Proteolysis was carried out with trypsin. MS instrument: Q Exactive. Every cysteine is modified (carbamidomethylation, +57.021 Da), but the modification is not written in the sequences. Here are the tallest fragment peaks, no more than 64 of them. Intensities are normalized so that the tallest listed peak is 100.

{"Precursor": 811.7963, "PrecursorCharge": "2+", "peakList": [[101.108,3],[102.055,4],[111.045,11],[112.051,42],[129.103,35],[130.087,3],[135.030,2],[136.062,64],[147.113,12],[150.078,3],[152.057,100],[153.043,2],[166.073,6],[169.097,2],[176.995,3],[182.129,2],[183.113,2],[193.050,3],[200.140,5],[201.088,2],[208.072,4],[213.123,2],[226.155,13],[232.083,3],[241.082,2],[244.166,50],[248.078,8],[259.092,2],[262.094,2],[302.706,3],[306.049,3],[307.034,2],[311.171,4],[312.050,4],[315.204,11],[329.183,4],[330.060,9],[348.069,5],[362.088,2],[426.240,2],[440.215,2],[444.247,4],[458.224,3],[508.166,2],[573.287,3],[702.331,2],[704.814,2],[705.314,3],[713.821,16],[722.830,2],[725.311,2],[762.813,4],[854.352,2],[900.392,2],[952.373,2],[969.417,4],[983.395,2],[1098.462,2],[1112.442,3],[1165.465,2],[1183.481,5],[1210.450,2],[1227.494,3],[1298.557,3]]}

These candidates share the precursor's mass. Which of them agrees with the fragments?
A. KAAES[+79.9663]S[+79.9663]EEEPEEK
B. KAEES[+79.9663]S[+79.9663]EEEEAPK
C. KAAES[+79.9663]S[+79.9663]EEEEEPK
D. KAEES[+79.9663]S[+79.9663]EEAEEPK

Option B.

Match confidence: very strong, 99%
Assigned peaks: {"101.11": "a1", "102.06": "E immonium", "129.10": "y1-H2O", "130.09": "y1-NH3", "147.11": "y1", "182.13": "b2-H2O", "183.11": "b2-NH3", "200.14": "b2", "226.16": "y2-H2O", "244.17": "y2", "311.17": "b3-H2O", "315.20": "y3", "329.18": "b3", "426.24": "y4-H2O", "440.22": "b4-H2O", "444.25": "y4", "458.22": "b4", "573.29": "y5", "702.33": "y6", "762.81": "precursor-H3PO4++", "900.39": "y8-H3PO4"}